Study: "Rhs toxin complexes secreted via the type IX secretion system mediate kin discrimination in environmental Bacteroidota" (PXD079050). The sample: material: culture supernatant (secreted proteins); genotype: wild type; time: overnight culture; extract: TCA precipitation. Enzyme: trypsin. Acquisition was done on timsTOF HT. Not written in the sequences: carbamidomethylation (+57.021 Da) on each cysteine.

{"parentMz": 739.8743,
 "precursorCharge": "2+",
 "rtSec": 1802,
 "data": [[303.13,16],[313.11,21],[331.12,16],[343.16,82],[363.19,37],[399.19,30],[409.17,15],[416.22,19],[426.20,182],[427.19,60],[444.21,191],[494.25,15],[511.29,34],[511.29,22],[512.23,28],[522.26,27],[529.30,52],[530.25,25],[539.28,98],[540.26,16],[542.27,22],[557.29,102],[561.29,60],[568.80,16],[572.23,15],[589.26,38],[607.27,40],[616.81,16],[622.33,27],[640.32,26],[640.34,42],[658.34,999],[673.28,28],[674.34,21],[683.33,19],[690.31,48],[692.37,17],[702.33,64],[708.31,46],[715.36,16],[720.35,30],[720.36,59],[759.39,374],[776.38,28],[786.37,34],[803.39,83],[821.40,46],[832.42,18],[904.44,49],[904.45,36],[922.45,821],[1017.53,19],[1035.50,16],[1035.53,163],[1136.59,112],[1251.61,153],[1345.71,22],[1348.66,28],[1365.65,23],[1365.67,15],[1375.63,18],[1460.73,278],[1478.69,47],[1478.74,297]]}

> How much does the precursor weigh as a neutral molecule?
Computed: 1477.734 Da. Method: (m/z − 1.00728) × 2.

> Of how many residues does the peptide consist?
13 residues.

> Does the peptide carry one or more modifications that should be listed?
The answer is no.

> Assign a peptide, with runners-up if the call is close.
1. INDTIYTPPTSEK, 0.99

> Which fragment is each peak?
NDT-H2O internal = 313.11; NDT internal = 331.12; b3 = 343.16; y3 = 363.19; a4 = 416.22; b4-H2O = 426.20; b4-NH3 = 427.19; b4 = 444.21; PPTSE internal = 512.23; a5 = 529.30; b5-H2O = 539.28; b5 = 557.29; y5 = 561.29; y10(2+) = 568.80; y6-H2O = 640.32; y6 = 658.34; y12(2+) = 683.33; a6 = 692.37; b6-H2O = 702.33; b6 = 720.36; y7 = 759.39; b7-H2O = 803.39; b7 = 821.40; y8-H2O = 904.44; y8 = 922.45; y9-H2O = 1017.53; y9 = 1035.53; y10 = 1136.59; y11 = 1251.61; y12 = 1365.65; precursor = 1478.74

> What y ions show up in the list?
y3, y5, y6, y7, y8, y9, y10, y11 and y12.

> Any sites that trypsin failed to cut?
No missed sites.